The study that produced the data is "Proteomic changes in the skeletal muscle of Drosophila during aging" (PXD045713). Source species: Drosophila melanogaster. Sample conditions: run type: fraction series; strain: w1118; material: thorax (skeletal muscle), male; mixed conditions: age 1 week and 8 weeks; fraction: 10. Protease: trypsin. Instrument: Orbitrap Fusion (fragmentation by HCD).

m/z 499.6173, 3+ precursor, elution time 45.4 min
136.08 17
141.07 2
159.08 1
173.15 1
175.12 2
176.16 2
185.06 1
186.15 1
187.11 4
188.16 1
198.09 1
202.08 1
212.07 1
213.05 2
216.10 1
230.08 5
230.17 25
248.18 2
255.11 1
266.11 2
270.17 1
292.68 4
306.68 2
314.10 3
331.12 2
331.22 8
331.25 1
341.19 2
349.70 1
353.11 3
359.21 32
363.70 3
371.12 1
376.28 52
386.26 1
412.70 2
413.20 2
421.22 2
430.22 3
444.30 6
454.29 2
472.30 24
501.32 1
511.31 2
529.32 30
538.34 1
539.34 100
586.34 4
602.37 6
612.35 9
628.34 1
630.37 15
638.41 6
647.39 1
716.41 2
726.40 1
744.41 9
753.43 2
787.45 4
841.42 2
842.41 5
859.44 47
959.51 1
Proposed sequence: [TMT6plex]-ELGTNDVYK[TMT6plex]
Conf.: confident
Mods: a TMT 6/10/11-plex tag on the N-terminus and a TMT 6/10/11-plex tag on K9 | Chemical formula: C61[13C]8H111N13[15N]2O21 | Precursor error: +0.8 ppm | Explained intensity: 87% | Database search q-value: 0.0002
Explained peaks:
- 539.34: y2
- 376.28: y1
- 859.44: b6
- 359.21: b1
- 529.32: b3
- 230.17: cleaved tag
- 472.30: b2
- 136.08: imm Y
- 630.37: b4
- 612.35: b4-H2O
- 744.41: b5
- 331.22: a1
- 638.41: y3
- 602.37: a4
- 444.30: a2
- 842.41: b6-NH3
- 230.08: internal ND
- 716.41: a5
- 141.07: internal GT-H2O
- 753.43: y4
- 511.31: b3-H2O
- 841.42: b6-H2O
- 454.29: b2-H2O
- 331.12: internal TND
- 202.08: internal ND-CO
- 216.10: internal TN
- 198.09: internal TN-H2O
- 726.40: b5-H2O
- 501.32: a3
- 270.17: y2^2
- 159.08: internal GT